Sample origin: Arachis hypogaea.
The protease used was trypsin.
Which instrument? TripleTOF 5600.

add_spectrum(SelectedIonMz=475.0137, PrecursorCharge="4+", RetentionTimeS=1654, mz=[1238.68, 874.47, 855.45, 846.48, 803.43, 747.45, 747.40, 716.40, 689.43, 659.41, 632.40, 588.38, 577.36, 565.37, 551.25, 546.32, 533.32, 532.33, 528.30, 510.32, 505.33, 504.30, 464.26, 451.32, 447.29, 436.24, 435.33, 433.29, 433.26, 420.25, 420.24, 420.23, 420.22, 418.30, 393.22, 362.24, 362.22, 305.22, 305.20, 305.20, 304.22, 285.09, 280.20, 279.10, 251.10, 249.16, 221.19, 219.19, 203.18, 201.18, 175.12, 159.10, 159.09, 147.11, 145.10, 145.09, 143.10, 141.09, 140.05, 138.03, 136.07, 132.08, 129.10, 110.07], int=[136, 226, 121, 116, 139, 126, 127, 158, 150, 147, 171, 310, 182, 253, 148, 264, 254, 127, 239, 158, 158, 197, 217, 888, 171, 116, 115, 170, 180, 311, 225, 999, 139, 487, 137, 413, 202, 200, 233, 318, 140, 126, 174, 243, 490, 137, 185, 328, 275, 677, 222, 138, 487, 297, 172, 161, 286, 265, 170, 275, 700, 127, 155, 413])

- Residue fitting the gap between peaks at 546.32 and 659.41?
  The gap equals 113.09 and corresponds to leucine or isoleucine (L/I), which has a residue mass of 113.08.

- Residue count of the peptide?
  The peptide has 11 residues.

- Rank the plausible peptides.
  (+304.21)-GPSIWDTFTHK(+304.21)
Match confidence: confident

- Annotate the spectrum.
  362.24 b1, 451.32 y1, 528.30 b3-H2O, 546.32 b3, 588.38 y2, 659.41 b4, 689.43 y3

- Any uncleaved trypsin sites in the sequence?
  None.